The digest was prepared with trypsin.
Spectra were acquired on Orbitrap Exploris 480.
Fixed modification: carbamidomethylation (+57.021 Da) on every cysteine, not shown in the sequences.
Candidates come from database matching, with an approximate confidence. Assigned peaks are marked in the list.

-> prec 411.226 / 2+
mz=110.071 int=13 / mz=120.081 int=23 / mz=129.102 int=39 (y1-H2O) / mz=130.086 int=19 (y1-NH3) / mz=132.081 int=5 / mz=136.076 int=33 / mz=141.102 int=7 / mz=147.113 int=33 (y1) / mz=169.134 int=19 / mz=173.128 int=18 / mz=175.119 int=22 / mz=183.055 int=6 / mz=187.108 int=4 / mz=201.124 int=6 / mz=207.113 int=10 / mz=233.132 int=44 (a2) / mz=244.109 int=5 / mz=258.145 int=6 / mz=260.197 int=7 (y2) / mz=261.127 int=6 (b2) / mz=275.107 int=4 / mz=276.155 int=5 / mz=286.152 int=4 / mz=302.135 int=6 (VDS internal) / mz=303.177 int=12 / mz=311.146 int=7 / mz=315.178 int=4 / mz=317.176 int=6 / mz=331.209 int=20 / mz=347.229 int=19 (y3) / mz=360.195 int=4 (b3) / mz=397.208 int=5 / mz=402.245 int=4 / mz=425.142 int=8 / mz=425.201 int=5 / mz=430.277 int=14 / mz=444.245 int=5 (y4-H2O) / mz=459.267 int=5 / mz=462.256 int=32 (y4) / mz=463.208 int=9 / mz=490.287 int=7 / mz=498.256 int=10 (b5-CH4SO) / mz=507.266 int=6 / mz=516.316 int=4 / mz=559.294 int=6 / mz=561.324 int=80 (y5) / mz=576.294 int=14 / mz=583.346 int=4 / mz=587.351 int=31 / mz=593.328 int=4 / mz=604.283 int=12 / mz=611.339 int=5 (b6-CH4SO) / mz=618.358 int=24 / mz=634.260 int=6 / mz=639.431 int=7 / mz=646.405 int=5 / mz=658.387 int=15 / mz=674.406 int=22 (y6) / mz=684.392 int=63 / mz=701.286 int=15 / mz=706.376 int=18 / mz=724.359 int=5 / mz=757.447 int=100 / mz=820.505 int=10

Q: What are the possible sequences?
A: M(+15.99)IVDSLK, very strong

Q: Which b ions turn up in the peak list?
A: b2 and b3.

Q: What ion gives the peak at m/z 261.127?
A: m/z 261.127 is due to b2, that is, the first 2 residues (MI), charge 1+.

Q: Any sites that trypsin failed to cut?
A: There are none.